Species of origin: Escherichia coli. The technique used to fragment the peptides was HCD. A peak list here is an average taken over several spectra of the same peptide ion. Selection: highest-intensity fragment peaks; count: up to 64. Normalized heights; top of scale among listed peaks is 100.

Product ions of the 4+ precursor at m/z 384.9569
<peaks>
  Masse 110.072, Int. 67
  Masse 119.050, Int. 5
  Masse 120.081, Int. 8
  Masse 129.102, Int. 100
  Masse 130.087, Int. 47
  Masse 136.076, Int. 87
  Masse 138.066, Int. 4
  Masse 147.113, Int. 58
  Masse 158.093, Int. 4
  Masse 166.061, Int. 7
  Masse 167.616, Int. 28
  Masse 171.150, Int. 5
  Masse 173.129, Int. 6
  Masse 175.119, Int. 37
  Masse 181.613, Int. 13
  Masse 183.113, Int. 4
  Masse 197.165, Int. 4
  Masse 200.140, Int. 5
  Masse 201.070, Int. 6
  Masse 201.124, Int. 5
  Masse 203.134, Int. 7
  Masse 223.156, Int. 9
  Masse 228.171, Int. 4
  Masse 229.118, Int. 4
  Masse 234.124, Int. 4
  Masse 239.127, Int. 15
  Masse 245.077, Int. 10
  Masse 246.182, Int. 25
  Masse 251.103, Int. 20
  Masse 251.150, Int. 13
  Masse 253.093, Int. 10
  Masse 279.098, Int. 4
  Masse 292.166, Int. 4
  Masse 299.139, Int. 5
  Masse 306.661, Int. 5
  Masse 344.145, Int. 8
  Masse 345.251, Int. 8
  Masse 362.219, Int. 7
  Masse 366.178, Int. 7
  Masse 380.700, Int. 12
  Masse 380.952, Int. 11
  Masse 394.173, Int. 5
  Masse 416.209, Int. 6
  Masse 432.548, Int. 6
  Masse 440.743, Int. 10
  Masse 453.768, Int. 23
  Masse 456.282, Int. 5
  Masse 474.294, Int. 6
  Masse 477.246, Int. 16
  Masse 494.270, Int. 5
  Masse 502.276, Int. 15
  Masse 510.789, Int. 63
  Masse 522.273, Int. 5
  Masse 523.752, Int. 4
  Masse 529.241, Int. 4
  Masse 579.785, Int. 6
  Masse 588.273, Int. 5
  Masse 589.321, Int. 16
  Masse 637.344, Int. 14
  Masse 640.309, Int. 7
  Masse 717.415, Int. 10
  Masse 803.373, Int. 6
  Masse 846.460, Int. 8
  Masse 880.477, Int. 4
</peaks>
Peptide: KLHDYYKDEVVK
Est. probability: 0.99
Intensity explained: 71%
Order not fixed by the main ion series: K1-L2
Assignments: y_1 147.113, y_2 246.182, y_3 345.251, y_3^2 173.129, y_4 474.294, y_5 589.321, y_6 717.415, y_7 880.477, y_7^2 440.743, y_8^2 522.273, y_9^2 579.785, y_10^3 432.548, b_4 494.270, y_1-18 129.102, y_1-17 130.087, y_2-18 228.171, y_4-18 456.282, b_3-17 362.219, b_3-17^2 181.613, b_4-17 477.246, b_4-17^2 239.127, b_5-17 640.309, b_6-17 803.373, b_8-17^2 523.752, b_9-17^2 588.273, prec-17^4 380.700, internal EV-28 201.124, internal LH-28 223.156, internal EV 229.118, internal DE 245.077, internal DY-28 251.103, internal LH 251.150, internal HD 253.093, internal DY 279.098, internal YK 292.166, internal DEV 344.145, internal LHD 366.178, internal LHDY 529.241, Imm-H 110.072, Imm-Y 136.076, prec-17^4 iso1 380.952